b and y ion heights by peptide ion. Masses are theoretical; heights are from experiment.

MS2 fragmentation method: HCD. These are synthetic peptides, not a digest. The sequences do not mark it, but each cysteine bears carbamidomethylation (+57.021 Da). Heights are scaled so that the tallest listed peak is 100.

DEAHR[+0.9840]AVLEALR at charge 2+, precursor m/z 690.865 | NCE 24
175.119  16 <y1+>
245.077  7 <b2+>
288.203  6 <y2+>
316.114  3 <b3+>
359.240  24 <y3+>
453.173  45 <b4+>
488.283  19 <y4+>
533.312  86 <y9++>
568.830  100 <y10++>
601.367  38 <y5+>
610.258  29 <b5+>
633.352  40 <y11++>
681.295  24 <b6+>
700.435  33 <y6+>
771.472  93 <y7+>
780.363  23 <b7+>
893.448  12 <b8+>
928.557  42 <y8+>
1022.490  12 <b9+>
1065.616  6 <y9+>
1093.527  5 <b10+>
1206.611  7 <b11+>

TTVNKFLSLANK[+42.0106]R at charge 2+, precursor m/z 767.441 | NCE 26
175.119  4 <y1+>
203.103  10 <b2+>
345.224  3 <y2+>
416.214  12 <b4+>
459.267  10 <y3+>
530.305  18 <y4+>
544.309  12 <b5+>
559.838  10 <y9++>
616.859  35 <y10++>
643.389  15 <y5+>
666.393  29 <y11++>
691.377  26 <b6+>
716.917  3 <y12++>
730.421  63 <y6+>
804.461  22 <b7+>
843.505  63 <y7+>
891.493  4 <b8+>
990.573  100 <y8+>
1004.578  5 <b9+>
1075.615  4 <b10+>
1118.668  18 <y9+>
1232.711  14 <y10+>

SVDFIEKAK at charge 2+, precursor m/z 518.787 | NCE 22
147.113  5 <y1+>
187.108  36 <b2+>
218.150  3 <y2+>
302.135  22 <b3+>
346.245  9 <y3+>
425.737  36 <y7++>
449.203  8 <b4+>
475.287  18 <y4+>
562.287  3 <b5+>
588.372  18 <y5+>
691.330  4 <b6+>
735.440  22 <y6+>
850.467  100 <y7+>
890.462  6 <b8+>